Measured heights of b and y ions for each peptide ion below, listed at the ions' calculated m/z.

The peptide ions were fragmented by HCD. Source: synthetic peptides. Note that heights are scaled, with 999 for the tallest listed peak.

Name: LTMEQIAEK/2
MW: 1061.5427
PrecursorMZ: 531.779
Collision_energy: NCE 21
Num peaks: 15
147.1128 60 y1
215.1390 516 b2
276.1554 64 y2
347.1925 76 y3
424.7128 238 y7 2+
460.2766 34 y4
475.2366 129 y8 2+
588.3351 104 y5
603.2807 15 b5
716.3647 35 b6
717.3777 250 y6
787.4019 32 b7
848.4182 999 y7
916.4445 31 b8
949.4659 271 y8

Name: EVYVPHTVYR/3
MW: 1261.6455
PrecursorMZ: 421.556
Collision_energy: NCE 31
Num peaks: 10
175.1190 105 y1
229.1183 19 b2
338.1823 719 y2
386.7086 999 y6 2+
436.2429 65 y7 2+
437.2507 130 y3
517.7745 11 y8 2+
538.2984 769 y4
675.3573 302 y5
772.4100 549 y6

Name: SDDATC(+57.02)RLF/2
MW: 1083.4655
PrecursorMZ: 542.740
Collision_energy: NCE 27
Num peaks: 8
166.0863 898 y1
203.0663 393 b2
318.0932 610 b3
595.3021 495 y4
696.3497 999 y5
767.3868 424 y6
806.3098 217 b7
882.4138 667 y7

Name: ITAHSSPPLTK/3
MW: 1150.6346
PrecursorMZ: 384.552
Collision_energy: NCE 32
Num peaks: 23
147.1128 551 y1
212.1212 14 b4 2+
215.1390 105 b2
229.6523 17 y4 2+
248.1605 851 y2
255.6372 12 b5 2+
278.1787 95 y5 2+
347.6796 25 b7 2+
361.2445 124 y3
365.2107 17 y7 2+
396.2060 16 b8 2+
423.2350 65 b4
433.7402 794 y8 2+
458.2973 423 y4
469.2587 90 y9 2+
510.2671 29 b5
519.7825 194 y10 2+
555.3501 999 y5
597.2991 80 b6
642.3821 300 y6
729.4141 589 y7
791.4046 89 b8
866.4730 74 y8

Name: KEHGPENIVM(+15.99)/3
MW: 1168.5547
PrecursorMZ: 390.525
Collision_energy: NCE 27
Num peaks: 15
166.0532 999 y1
226.6162 6 b4 2+
258.1448 9 b2
265.1216 74 y2
275.1426 3 b5 2+
339.6639 27 b6 2+
395.2037 54 b3
396.6854 539 b7 2+
452.2252 31 b4
453.2274 507 b8 2+
502.7616 41 b9 2+
549.2780 2 b5
678.3206 44 b6
792.3635 345 b7
905.4476 181 b8

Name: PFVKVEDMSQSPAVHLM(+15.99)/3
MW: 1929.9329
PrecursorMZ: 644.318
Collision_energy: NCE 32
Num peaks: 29
166.0532 69 y1
245.1284 319 b2
279.1373 122 y2
342.1809 419 y6 2+
344.1969 147 b3
385.6969 72 y7 2+
408.2185 133 b7 2+
416.1962 419 y3
472.2918 48 b4
473.7388 81 b8 2+
515.2646 160 y4
517.2548 106 b9 2+
581.2841 71 b10 2+
586.3018 201 y5
624.8001 40 b11 2+
673.3265 13 b12 2+
683.3545 999 y6
700.4028 88 b6
770.3865 598 y7
815.4298 255 b7
843.9131 21 y15 2+
898.4451 72 y8
917.4473 67 y16 2+
946.4703 192 b8
985.4772 125 y9
1033.5023 126 b9
1161.5609 16 b10
1231.5446 12 y11
1248.5929 35 b11

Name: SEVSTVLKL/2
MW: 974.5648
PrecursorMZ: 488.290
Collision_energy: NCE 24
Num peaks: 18
132.1019 69 y1
217.0819 970 b2
260.1969 179 y2
316.1503 230 b3
373.2809 93 y3
380.2524 65 y7 2+
403.1823 46 b4
422.7424 64 b8 2+
444.7737 12 y8 2+
472.3493 59 y4
504.2300 14 b5
573.3970 138 y5
603.2985 52 b6
660.4291 700 y6
716.3825 71 b7
759.4974 999 y7
844.4775 38 b8
888.5400 19 y8

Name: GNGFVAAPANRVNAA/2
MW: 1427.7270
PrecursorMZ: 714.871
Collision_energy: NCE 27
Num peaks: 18
161.0921 10 y2
172.0717 24 b2
229.0931 62 b3
275.1350 11 y3
376.1616 80 b4
406.7223 41 y8 2+
475.2299 47 b5
546.2671 37 b6
617.3042 64 b7
634.8284 15 b13 2+
644.3475 14 y6
670.3469 28 b14 2+
812.4373 999 y8
883.4744 336 y9
954.5115 594 y10
1053.5800 259 y11
1055.5381 17 b11
1154.6066 22 b12

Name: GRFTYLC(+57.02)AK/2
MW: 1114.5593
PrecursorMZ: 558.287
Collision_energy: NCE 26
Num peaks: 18
147.1128 756 y1
214.1299 174 b2
218.1499 734 y2
361.1983 21 b3
369.7003 125 b6 2+
378.1806 645 y3
449.7156 130 b7 2+
462.2459 88 b4
485.2342 44 b8 2+
491.2646 187 y4
529.7762 61 y8 2+
625.3093 354 b5
654.3279 140 y5
738.3933 999 b6
755.3756 135 y6
898.4240 811 b7
902.4440 278 y7
969.4611 871 b8

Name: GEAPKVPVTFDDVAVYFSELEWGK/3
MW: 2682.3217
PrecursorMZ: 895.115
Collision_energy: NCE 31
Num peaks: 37
147.1128 82 y1
187.0713 303 b2
204.1343 442 y2
258.1085 265 b3
340.1923 22 b7 2+
390.2136 744 y3
440.2504 39 b9 2+
483.2562 84 b5
513.7845 35 b10 2+
519.2562 397 y4
571.2980 86 b11 2+
579.7769 39 y9 2+
582.3246 606 b6
628.8115 494 b12 2+
629.3112 348 y10 2+
632.3402 225 y5
664.8297 107 y11 2+
678.3457 283 b13 2+
713.8643 404 b14 2+
714.3639 370 y12 2+
761.3828 200 y6
763.3985 180 b15 2+
778.4457 400 b8
844.9302 48 b16 2+
848.4149 645 y7
879.4935 295 b9
995.4833 765 y8
1026.5619 53 b10
1141.5887 99 b11
1158.5466 999 y9
1256.6157 443 b12
1257.6150 718 y10
1328.6521 407 y11
1355.6842 57 b13
1426.7213 88 b14
1427.7206 110 y12
1525.7897 50 b15